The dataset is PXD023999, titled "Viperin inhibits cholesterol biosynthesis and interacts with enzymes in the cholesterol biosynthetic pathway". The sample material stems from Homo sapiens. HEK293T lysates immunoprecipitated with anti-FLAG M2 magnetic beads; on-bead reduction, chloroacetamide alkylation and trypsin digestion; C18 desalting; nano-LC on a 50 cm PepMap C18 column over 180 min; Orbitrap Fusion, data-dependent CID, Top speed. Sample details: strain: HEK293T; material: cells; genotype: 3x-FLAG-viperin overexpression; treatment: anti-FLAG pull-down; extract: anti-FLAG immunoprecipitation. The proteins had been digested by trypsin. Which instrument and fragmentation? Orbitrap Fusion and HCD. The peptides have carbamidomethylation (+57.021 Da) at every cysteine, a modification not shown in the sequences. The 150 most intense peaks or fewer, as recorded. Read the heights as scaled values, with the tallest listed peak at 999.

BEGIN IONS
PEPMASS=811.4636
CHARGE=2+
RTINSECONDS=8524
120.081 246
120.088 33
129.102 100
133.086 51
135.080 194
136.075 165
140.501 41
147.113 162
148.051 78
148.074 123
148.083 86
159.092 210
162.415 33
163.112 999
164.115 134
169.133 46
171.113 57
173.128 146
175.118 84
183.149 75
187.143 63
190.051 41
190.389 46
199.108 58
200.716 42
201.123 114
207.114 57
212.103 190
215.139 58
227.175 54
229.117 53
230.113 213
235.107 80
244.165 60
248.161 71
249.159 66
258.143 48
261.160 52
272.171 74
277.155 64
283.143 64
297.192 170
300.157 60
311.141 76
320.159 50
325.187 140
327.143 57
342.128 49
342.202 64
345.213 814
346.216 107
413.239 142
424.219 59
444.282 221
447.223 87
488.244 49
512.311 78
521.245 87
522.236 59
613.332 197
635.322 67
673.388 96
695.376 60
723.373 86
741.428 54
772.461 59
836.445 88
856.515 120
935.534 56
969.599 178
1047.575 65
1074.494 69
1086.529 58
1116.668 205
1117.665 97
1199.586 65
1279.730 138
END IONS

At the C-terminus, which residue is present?
K, lysine.

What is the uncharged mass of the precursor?
In daltons, 1620.913, from (m/z − 1.00728) × 2.

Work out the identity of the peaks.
{"147.11": "y1", "248.16": "y2", "345.21": "y3", "444.28": "y4", "856.52": "y8", "969.60": "y9", "1116.67": "y10", "1279.73": "y11", "230.11": "b3", "129.10": "y1-H2O", "212.10": "b3-H2O", "325.19": "b4-H2O", "635.32": "b6-H2O", "300.16": "internal LAD", "342.20": "internal DLL", "413.24": "internal LADL", "447.22": "internal FLAD", "120.08": "imm(F)", "136.08": "imm(Y)", "346.22": "y3 isotope", "1117.67": "y10 isotope"}

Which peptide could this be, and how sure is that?
AGTIYFLADLLVPTK
Reliability: 99%

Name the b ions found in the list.
b3.

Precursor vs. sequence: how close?
Using the theoretical m/z of 811.4636, one obtains an error of 0.0 ppm.

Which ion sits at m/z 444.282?
At m/z 444.282: y4, corresponding to the last 4 residues (VPTK), charge 1+.